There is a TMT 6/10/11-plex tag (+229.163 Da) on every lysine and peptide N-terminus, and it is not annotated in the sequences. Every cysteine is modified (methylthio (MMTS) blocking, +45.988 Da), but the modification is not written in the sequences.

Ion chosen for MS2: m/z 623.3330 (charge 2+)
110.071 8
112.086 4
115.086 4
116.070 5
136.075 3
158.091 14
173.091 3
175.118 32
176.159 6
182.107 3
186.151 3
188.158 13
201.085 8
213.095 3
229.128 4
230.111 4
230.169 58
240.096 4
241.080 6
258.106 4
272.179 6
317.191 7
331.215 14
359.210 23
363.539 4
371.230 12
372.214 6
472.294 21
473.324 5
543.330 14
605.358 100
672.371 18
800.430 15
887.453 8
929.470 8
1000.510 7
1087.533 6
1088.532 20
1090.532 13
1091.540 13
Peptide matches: {"ELAEQEAAR": 0.99}
Modifications: only the fixed ones | Monoisotopic mass: 1244.6564 Da | Error: -3.9 ppm | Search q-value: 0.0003 | Source protein: Plectin (Plec, P30427) | Location: 2103-2111 | Precursor neutral mass: 1244.651 Da
Peak labels:
ion	m/z
cleaved tag	230.169
y1	175.118
b1	359.210
b2	472.294
b4	672.371
b5	800.430
b3	543.330
y1-NH3	158.091
a1	331.215
y8	887.453
b6	929.470
b7	1000.510
y3	317.191
y2-NH3	229.128
imm. R-NH3	112.086

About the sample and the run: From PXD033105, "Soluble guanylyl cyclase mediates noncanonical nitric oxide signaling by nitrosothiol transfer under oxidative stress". The study's record names Mus musculus and Rattus norvegicus. The peptides come from proteins digested with trypsin. Acquisition instrument: Q Exactive HF.